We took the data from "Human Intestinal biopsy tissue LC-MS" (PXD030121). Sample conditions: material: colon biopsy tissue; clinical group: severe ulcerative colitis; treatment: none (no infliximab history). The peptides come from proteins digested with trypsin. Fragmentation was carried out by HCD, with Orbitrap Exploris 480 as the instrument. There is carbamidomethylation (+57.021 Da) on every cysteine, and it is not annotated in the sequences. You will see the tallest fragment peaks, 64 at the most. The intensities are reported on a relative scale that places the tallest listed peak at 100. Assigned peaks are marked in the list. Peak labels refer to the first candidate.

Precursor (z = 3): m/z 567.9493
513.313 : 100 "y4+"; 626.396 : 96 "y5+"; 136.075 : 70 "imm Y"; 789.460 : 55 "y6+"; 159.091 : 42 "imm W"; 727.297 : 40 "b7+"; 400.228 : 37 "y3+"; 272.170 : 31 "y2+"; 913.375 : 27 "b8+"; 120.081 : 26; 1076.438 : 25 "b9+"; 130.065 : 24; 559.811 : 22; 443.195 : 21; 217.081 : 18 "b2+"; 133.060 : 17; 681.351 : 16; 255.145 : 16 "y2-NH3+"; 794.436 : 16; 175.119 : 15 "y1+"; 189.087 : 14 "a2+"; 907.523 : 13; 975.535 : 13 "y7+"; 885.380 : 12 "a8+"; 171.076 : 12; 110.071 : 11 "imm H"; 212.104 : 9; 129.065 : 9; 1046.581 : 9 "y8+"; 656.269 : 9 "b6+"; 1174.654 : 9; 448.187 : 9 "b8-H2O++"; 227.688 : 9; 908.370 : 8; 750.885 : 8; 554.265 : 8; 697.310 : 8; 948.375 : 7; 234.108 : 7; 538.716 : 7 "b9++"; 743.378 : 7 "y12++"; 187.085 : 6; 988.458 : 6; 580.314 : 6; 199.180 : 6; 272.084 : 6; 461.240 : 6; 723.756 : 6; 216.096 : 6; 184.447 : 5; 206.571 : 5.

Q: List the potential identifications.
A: TDSSHQAWYLLQPR
Estimated probability: 0.99

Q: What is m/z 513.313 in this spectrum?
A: m/z 513.313 = y4+; the last 4 residues (LQPR), charge 1+.